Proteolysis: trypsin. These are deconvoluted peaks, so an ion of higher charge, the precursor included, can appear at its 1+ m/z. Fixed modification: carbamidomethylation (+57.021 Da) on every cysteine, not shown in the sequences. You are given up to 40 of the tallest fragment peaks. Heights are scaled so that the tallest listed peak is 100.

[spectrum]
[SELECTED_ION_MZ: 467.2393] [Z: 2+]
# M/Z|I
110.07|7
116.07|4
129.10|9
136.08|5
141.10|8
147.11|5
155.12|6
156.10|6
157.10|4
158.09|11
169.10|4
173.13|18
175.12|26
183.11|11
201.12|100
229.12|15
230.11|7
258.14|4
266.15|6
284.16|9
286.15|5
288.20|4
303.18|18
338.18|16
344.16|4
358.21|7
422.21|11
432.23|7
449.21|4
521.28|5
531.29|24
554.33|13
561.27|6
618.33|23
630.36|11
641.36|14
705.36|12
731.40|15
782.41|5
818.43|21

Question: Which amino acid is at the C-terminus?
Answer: Lysine, symbol K.

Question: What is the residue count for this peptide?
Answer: Its length is 8 residues.

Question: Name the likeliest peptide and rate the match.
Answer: DISPVM(+15.99)QK
Assignment confidence: 0.99

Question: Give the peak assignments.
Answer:
- y1-H2O, 129.10
- y1, 147.11
- a2, 201.12
- b2, 229.12
- y2-NH3, 258.14
- int(SPV-H2O), 266.15
- int(SPV), 284.16
- int(PVM(+15.99)), 344.16
- y3-CH4SO, 358.21
- y3, 422.21
- y4, 521.28
- y5-CH4SO, 554.33
- y5, 618.33
- y6-CH4SO, 641.36
- y6, 705.36
- y7, 818.43

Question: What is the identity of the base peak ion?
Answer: That's a2 at m/z 201.12, in other words the first 2 residues (DI), charge 1+, minus CO.

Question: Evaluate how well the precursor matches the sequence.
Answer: Against the calculated m/z of 467.2391, the error is +0.4 ppm.